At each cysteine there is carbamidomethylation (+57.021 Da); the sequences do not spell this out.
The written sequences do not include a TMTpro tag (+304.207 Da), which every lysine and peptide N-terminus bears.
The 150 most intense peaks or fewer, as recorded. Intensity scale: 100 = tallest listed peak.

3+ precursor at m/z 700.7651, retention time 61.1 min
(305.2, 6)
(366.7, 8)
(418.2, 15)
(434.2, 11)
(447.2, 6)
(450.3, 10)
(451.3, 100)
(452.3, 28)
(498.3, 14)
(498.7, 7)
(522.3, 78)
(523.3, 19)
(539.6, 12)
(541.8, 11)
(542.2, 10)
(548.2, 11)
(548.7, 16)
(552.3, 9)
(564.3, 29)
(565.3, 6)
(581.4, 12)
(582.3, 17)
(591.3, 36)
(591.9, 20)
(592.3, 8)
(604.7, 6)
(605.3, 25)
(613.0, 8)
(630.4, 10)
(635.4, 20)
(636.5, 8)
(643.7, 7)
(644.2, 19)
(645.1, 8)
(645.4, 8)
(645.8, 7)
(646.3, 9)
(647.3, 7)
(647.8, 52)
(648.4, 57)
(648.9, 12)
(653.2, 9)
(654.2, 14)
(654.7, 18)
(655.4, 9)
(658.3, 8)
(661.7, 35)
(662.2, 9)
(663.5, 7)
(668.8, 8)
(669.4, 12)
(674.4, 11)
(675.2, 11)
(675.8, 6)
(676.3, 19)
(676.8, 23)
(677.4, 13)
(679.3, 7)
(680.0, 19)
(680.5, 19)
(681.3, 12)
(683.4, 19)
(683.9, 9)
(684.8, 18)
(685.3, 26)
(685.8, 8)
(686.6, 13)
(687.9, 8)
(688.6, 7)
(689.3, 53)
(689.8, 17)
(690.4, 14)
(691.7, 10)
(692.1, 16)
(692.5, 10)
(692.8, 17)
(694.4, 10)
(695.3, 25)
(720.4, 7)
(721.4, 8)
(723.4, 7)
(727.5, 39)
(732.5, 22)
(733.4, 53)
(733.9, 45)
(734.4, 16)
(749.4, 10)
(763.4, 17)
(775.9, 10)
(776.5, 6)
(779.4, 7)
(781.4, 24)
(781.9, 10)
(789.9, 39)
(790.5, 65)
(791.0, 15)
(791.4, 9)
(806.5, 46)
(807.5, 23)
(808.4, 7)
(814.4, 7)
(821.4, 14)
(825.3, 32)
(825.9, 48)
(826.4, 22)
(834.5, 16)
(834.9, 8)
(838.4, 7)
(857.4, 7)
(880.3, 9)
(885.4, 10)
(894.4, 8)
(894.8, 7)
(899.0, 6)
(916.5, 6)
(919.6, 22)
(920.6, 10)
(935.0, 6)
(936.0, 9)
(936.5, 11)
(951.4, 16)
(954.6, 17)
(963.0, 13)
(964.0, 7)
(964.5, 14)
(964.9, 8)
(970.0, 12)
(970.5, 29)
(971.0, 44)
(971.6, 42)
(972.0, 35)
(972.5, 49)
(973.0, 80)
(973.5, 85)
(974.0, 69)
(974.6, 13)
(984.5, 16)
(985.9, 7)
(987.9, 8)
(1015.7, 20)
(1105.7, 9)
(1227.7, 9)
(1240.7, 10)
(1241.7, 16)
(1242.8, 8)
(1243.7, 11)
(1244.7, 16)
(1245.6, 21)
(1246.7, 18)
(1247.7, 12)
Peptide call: EKESVLGNLAK
Posterior probability: 99%
PTMs: only the fixed ones; Mass error: -1.8 ppm; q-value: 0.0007; Taxon: Homo sapiens; Neutral mass: 2099.273 Da
Assignments: 451.3: y1 | 452.3: y1+i | 522.3: y2 | 523.3: y2+i | 591.3: b5²⁺ | 635.4: y3 | 636.5: y3+i | 648.4: b6²⁺ | 733.4: b8²⁺ | 749.4: y4 | 789.9: b9²⁺ | 806.5: y5 | 807.5: y5+i | 825.9: b10²⁺ | 919.6: y6 | 920.6: y6+i | 1105.7: y8

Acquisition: Sample from Homo sapiens. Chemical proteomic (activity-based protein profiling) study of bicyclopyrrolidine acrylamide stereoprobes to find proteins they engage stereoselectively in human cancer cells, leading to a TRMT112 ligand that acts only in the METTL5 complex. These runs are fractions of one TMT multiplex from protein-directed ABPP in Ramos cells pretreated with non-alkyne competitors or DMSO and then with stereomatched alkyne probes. Sample details: strain: Ramos; material: cells; extract: streptavidin enrichment of probe-labelled proteins (protein-directed ABPP); method: TMT multiplex, MS3, Orbitrap; multiplexed conditions: DMSO or competitors FWG-1A, FWG-1B, FWG-2A, FWG-2B (50 µM, 3 h) followed by alkyne probes FWG-3A, FWG-3B, FWG-4A, FWG-4B (10 µM, 1 h); fraction: 08. Peptides were generated by digestion with trypsin. Ion dissociation was performed by CID. Low-resolution MS/MS; allow 0.5 m/z on fragment masses.